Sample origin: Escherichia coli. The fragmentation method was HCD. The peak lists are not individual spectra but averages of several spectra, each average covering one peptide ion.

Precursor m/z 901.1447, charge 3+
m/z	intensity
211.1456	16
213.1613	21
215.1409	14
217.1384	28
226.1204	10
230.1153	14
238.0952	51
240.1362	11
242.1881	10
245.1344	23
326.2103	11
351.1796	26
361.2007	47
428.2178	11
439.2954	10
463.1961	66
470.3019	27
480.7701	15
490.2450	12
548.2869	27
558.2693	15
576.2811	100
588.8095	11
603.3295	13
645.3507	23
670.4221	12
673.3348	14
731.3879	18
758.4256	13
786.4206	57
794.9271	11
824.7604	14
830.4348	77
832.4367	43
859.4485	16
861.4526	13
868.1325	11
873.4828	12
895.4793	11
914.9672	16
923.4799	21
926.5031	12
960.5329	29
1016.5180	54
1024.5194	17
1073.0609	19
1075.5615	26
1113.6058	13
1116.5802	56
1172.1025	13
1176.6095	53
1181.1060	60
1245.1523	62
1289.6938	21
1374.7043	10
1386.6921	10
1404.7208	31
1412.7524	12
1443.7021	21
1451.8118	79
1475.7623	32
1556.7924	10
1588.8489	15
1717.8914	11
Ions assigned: 830.43 y20+++, 1245.15 y20++, 1181.11 y19++, 786.42 y13-NH3++, 1116.58 y18++, 1016.52 y16++, 1176.61 y9, 361.20 y2, 832.44 y6, 1475.76 y12, 1404.72 y11, 960.53 y7, 470.30 b4, 1075.56 y8, 645.35 y10++, 923.48 y15++, 1289.69 y10, 213.16 b2, 1073.06 y17++, 731.39 y5, 859.45 y14++, 914.97 y15-NH3++, 480.77 y7++, 1588.85 y13, 215.14 internal IT, 230.12 internal TQ, 1113.61 b9, 1172.10 y19-H2O++, 603.33 y4, 926.50 b16-H2O++, 1412.75 b12, 490.25 y3, 670.42 b6, 1717.89 y14, 868.13 y21+++, 895.48 prec-NH3+++, 794.93 y13++, 588.81 y9++, 242.19 internal IK
What it could be:
* VIKESLWQELADITDKTQLEWR [0.99]
Modified residues: none; Chemical formula: C122H193N31O38; Calculated mass: 2700.4123 Da; Matched intensity: 62%; Residues the ladder does not order: W21-R22